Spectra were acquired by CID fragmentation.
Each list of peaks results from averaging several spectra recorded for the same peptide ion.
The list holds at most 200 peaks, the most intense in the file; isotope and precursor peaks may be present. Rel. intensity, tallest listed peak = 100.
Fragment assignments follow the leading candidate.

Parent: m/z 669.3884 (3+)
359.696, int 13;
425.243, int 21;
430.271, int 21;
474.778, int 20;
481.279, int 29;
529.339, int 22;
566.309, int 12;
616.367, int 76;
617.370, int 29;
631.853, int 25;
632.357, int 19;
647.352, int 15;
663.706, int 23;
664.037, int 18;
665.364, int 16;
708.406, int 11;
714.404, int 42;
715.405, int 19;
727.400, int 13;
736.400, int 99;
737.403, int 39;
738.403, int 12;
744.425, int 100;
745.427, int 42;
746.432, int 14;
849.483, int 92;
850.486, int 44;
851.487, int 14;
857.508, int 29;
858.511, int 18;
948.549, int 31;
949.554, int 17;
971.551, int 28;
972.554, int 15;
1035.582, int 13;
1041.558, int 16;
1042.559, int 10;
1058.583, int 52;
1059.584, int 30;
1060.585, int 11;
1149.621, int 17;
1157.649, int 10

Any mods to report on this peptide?
No, there is none to report.

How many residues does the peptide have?
Residue count: 19.

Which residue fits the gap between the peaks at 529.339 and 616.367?
The spacing comes out at 87.028. That corresponds to serine (S), residue mass 87.032.

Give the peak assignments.
y4 (430.271); y5 (529.339); y6 (616.367); y7 (744.425); y8 (857.508); y9 (971.551); y10 (1058.583); y11 (1157.649); b4 (481.279); b6 (665.364); b7 (736.400); b8 (849.483); b8++ (425.243); b9 (948.549); b9++ (474.778); b10 (1035.582); b11 (1149.621); b12++ (631.853); y7-NH3 (727.400); y10-NH3 (1041.558); b6-H2O (647.352); b7-H2O++ (359.696); b11-H2O++ (566.309); a7 (708.406); parent-NH3+++ (663.706); y6 13C (617.370); b12++ 13C (632.357); parent-NH3+++ 13C (664.037); b7 13C (737.403); b7 13C2 (738.403); y7 13C (745.427); y7 13C2 (746.432); b8 13C (850.486); b8 13C2 (851.487); y8 13C (858.511); b9 13C (949.554); y9 13C (972.554); y10-NH3 13C (1042.559); y10 13C (1059.584); y10 13C2 (1060.585)

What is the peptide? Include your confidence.
RNPLPSALVSNLQSVLAAR
Conf.: high, 99%

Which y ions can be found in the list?
y4, y5, y6, y7, y8, y9, y10 and y11.

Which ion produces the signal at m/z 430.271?
Ion y4 is the peak at m/z 430.271: the last 4 residues (LAAR), charge 1+.